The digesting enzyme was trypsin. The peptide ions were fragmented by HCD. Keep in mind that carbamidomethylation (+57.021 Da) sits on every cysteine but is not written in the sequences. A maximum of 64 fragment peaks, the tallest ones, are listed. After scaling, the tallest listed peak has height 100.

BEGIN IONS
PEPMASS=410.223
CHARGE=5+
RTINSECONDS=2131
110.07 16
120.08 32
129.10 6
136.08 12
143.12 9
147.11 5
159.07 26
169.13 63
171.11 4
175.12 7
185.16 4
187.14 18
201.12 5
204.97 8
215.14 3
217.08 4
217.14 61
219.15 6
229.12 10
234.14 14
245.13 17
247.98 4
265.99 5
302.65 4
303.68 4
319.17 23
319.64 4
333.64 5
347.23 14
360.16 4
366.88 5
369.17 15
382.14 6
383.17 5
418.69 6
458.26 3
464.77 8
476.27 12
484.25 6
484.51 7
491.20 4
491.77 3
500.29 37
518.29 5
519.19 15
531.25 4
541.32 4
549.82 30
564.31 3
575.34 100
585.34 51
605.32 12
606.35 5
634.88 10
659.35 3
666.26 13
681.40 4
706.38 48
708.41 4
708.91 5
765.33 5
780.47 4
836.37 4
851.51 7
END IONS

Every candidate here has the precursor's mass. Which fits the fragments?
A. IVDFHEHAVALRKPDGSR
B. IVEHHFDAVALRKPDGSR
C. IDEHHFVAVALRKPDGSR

C, sequence IDEHHFVAVALRKPDGSR. For the b and y ions, the match counts are 9 for A, 9 for B and 13 for C.

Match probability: 0.99
Ions assigned: 175.12 y1, 319.17 y3, 531.25 y5, 659.35 y6, 464.77 y8^2+, 500.29 y9^2+, 549.82 y10^2+, 366.88 y10^3+, 585.34 y11^2+, 634.88 y12^2+, 708.41 y13^2+, 518.29 y14^3+, 229.12 b2, 491.77 y9-NH3^2+, 201.12 a2, 382.14 internal DEH, 519.19 internal DEHH, 110.07 immonium H, 120.08 immonium F, 708.91 y13^2+ isotope